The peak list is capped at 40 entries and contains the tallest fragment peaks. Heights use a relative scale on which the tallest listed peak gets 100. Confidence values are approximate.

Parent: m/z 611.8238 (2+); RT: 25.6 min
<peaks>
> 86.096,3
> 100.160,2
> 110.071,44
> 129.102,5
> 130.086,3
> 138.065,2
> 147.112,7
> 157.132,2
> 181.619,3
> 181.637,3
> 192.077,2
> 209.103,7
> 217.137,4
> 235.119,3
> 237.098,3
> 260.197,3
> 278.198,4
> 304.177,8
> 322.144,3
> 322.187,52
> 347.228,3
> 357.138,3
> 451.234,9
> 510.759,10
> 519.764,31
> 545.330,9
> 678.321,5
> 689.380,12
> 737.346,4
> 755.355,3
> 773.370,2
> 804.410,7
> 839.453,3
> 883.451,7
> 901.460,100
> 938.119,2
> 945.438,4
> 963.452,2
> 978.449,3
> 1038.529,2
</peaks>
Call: IAHPDGSPTSLK
Confidence: 99%
Formula: C53H87N15O18
Monoisotopic mass: 1221.6354 Da
Share of listed intensity explained: 89%
Precursor neutral mass: 1221.633 Da
Order taken from the database: I1-A2, G6-S7, P8-T9
Matched peaks:
<peaks>
> 86.096,3 imm. L/I
> 100.160,2 ?
> 110.071,44 imm. H
> 129.102,5 y1-H2O
> 130.086,3 y1-NH3
> 138.065,2 ?
> 147.112,7 y1
> 157.132,2 a2
> 181.619,3 ?
> 181.637,3 ?
> 192.077,2 ?
> 209.103,7 int. AH
> 217.137,4 ?
> 235.119,3 int. HP
> 237.098,3 ?
> 260.197,3 y2
> 278.198,4 ?
> 304.177,8 b3-H2O
> 322.144,3 ?
> 322.187,52 b3
> 347.228,3 y3
> 357.138,3 int. PDGS
> 451.234,9 y9²⁺
> 510.759,10 y10-H2O²⁺
> 519.764,31 y10²⁺
> 545.330,9 y5
> 678.321,5 b7
> 689.380,12 y7
> 737.346,4 ?
> 755.355,3 ?
> 773.370,2 ?
> 804.410,7 y8
> 839.453,3 ?
> 883.451,7 y9-H2O
> 901.460,100 y9
> 938.119,2 ?
> 945.438,4 b10-H2O
> 963.452,2 b10
> 978.449,3 ?
> 1038.529,2 y10
</peaks>

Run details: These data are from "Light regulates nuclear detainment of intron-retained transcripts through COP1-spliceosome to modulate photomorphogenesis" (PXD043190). The biological source of the sample is Arabidopsis thaliana. Conditions of this sample: genotype: DCS2 overexpression (YFP tag); treatment: immunoprecipitation bait DCS2 (YFP tag). Digestion protease: trypsin. Instrument: Orbitrap Fusion; fragmentation: HCD.